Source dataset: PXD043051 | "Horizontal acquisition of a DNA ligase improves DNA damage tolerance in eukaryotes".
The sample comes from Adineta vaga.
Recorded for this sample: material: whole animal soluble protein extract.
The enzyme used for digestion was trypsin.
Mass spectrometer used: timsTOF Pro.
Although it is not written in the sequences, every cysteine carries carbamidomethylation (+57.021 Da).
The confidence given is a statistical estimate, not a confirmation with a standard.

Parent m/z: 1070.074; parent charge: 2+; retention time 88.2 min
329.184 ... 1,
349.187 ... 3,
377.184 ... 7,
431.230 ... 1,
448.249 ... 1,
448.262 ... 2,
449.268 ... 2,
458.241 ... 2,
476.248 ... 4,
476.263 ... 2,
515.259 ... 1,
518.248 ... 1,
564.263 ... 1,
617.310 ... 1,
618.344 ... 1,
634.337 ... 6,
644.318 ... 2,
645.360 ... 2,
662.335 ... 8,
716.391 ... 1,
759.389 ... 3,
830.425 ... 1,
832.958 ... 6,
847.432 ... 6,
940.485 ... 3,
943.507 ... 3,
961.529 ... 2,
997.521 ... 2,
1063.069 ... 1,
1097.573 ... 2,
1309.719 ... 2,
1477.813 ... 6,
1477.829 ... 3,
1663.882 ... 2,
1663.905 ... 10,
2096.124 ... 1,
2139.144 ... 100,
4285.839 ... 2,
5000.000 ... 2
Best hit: TGAFVWPALVHIMAQEQLK (0.50) or TGAFVWPAIVHIMAQEQLK (0.50)
Neutral mass: 2138.133 Da
Marked peaks, taking the likeliest candidate: y_5 = 645.360; y_6 = 716.391; y_7 = 847.432; y_9 = 1097.573; y_11 = 1309.719; y_13 = 1477.813; y_14 = 1663.905; b_4 = 377.184; b_5 = 476.248; b_6 = 662.335; b_7 = 759.389; b_8 = 830.425; b_9 = 943.507; b_17(2+) = 940.485; b_5-H2O = 458.241; b_6-H2O = 644.318; a_4 = 349.187; a_6 = 634.337; prec = 2139.144